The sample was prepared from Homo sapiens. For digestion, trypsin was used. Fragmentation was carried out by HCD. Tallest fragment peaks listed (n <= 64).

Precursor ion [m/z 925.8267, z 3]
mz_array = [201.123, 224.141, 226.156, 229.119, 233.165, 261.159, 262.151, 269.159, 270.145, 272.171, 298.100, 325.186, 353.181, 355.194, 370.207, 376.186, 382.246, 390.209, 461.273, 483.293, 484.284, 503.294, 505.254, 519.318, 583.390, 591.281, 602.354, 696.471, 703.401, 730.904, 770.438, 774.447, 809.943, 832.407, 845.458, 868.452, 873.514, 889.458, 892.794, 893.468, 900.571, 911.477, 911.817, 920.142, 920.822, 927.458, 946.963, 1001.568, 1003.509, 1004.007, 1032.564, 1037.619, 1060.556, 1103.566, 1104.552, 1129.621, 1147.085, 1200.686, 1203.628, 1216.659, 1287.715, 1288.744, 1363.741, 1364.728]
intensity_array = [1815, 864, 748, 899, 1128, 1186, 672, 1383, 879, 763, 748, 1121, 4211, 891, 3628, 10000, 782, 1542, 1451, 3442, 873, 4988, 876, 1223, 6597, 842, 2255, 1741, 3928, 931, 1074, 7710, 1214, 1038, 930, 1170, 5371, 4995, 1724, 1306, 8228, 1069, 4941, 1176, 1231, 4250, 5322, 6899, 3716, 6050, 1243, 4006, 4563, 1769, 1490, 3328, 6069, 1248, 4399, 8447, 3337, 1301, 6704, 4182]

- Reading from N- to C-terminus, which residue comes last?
  Arginine (R).

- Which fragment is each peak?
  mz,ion
583.390,y5
696.471,y6
900.571,y8
1037.619,y9
519.318,y9(2+)
1200.686,y10
1287.715,y11
889.458,y16(2+)
946.963,y17(2+)
1003.509,y18(2+)
1103.566,y20(2+)
1147.085,y21(2+)
1203.628,y22(2+)
370.207,b3
483.293,b4
770.438,b7
353.181,b3-NH3
920.142,precursor-NH3(3+)
1004.007,y18(2+) 13C

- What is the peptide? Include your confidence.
  (+43.01)-TPKLSSIIDC(+57.02)TGTASYHGFLPVLVR, probability 0.99